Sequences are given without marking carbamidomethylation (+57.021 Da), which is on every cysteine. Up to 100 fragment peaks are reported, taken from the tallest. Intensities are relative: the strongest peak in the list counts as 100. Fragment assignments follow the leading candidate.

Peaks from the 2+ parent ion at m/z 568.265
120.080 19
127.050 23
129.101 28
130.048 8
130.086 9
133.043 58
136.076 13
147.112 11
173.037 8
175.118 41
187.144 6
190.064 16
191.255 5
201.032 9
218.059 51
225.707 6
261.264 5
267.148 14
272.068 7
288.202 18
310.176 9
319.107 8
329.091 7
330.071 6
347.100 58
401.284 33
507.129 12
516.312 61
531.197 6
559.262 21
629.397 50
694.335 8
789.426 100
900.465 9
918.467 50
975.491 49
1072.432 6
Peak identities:
y1+ +R 175.118
y2+ +I 288.202
y3+ +I 401.284
y4+ +D 516.312
y5+ +I 629.397
y6+ +C 789.426
y7+ +E 918.467
y8+ +G 975.491
b2+ +CG 218.059
b3+ +E 347.100
b4+ +C 507.129
y7-H2O+ 900.465
b3-H2O+ 329.091
a1+ 133.043
a2+ 190.064
a3+ 319.107
p-H2O++ 559.262
Leading candidate: CGECIDIIR (0.99)
Chemical formula: C45H78N14O16S2; Monoisotopic mass: 1134.5162 Da; Cleavages seen: 8 of 8; Taxon: Caenorhabditis elegans; Measured neutral mass: 1134.515 Da; Order taken from the database: none

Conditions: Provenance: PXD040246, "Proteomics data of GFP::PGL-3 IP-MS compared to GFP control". Sample: Caenorhabditis elegans. The proteins underwent trypsin digestion. Spectra were acquired by HCD fragmentation; the instrument was Orbitrap Exploris 480.